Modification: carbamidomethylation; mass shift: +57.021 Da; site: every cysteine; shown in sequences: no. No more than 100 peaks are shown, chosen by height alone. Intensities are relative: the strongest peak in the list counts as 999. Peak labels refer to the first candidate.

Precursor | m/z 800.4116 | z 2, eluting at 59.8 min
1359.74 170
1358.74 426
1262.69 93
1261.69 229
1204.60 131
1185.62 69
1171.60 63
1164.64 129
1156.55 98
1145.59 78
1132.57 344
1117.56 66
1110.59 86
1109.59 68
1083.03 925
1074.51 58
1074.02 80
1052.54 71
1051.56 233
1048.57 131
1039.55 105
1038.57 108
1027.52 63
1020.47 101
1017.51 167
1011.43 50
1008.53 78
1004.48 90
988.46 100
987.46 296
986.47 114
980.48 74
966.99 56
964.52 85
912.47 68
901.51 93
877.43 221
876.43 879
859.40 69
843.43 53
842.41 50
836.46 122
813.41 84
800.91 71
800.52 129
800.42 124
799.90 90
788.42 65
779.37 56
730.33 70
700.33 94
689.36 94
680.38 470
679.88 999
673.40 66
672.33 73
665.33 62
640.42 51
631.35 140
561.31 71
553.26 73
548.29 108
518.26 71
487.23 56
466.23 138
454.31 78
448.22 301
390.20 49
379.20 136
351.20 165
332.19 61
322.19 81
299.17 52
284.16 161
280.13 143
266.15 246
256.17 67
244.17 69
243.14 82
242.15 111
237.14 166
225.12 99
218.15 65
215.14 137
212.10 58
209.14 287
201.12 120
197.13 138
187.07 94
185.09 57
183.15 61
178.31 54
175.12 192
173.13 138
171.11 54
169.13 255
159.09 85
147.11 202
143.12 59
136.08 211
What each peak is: 147.11: y(1) +K; 390.20: y(3) +QD; 518.26: y(4) +Q; 665.33: y(5) +F; 779.37: y(6) +N; 876.43: y(7) +P; 1004.48: y(8) +Q; 1117.56: y(9) +L; 1204.60: y(10) +S; 859.40: y(7)-NH3; 986.47: y(8)-H2O; 987.46: y(8)-NH3; 280.13: b(3)-NH3; 379.20: b(4)-NH3; 466.23: b(5)-NH3; 800.42: p^2; 877.43: y(7) M+1; 988.46: y(8)-NH3 M+1
Best candidate: QAPVSLQPNFQQDK [near certain]
Mods: none
Molecular formula: C70H110N20O23
Theoretical neutral mass: 1598.8053 Da
Error: +2.1 ppm
Matched intensity: 21%
Cleavages seen: 9 of 13
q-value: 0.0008
From protein: Prostaglandin-H2 D-isomerase (PTGDS, A0A6J2EY39)
Precursor neutral mass: 1598.809 Da

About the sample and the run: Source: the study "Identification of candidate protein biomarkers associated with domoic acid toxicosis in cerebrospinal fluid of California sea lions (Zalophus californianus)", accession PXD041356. The analysed material came from Zalophus californianus. Proteomics of cerebrospinal fluid from stranded California sea lions to find candidate biomarkers of domoic acid toxicosis. Animals were grouped as acute toxicosis (n=8), chronic toxicosis (n=19) or no toxicosis (n=13), with 40 post-mortem CSF samples analysed label-free. The sample: material: cerebrospinal fluid; setting: stranded animals in rehabilitation, collected post-mortem. enzyme=trypsin. The experiment used Orbitrap Fusion Lumos as its mass spectrometer.